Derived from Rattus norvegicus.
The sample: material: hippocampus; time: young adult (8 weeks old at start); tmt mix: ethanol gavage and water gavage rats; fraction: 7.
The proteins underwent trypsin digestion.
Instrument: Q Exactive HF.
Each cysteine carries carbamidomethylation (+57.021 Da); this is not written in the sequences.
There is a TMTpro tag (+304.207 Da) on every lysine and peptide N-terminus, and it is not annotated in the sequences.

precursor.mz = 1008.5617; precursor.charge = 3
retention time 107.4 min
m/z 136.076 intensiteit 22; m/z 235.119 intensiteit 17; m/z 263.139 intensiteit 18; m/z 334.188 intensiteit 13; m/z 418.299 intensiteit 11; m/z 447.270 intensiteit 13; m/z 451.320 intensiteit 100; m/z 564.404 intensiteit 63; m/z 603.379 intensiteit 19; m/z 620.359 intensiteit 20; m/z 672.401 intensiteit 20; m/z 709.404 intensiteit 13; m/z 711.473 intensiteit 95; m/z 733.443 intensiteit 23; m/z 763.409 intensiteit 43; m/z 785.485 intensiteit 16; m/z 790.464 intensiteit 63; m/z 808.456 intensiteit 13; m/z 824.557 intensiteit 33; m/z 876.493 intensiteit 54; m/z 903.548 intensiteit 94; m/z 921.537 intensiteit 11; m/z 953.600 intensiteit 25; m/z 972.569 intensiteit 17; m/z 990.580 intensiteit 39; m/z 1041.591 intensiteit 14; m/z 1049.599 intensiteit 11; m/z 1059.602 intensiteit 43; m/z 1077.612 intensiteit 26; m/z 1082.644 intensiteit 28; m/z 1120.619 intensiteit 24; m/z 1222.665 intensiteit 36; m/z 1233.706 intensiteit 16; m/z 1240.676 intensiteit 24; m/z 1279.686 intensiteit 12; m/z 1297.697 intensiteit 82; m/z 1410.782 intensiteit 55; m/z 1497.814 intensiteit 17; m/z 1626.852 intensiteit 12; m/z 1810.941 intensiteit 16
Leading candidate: LSDLGISSYGISETTLEEIFLK - 99%
Mods: only the fixed ones; Calculated monoisotopic mass: 3022.6611 Da; Error: +0.7 ppm; Matched intensity: 75%; Bonds covered: 18 of 21; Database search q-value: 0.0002; Protein: P-type phospholipid transporter (Abca1, A0A8I5ZLK5); Taxon: Rattus norvegicus
Peak labels:
136.076 → imm(Y)
418.299 → b1
451.320 → y1
564.404 → y2
620.359 → b3
711.473 → y3
733.443 → b4
790.464 → b5
824.557 → y4
903.548 → b6
953.600 → y5
972.569 → b7-H2O
990.580 → b7
1059.602 → b8-H2O
1077.612 → b8
1082.644 → y6
1222.665 → b9-H2O
1240.676 → b9
1279.686 → b10-H2O
1297.697 → b10
1410.782 → b11
1497.814 → b12
1626.852 → b13
1810.941 → b15-H2O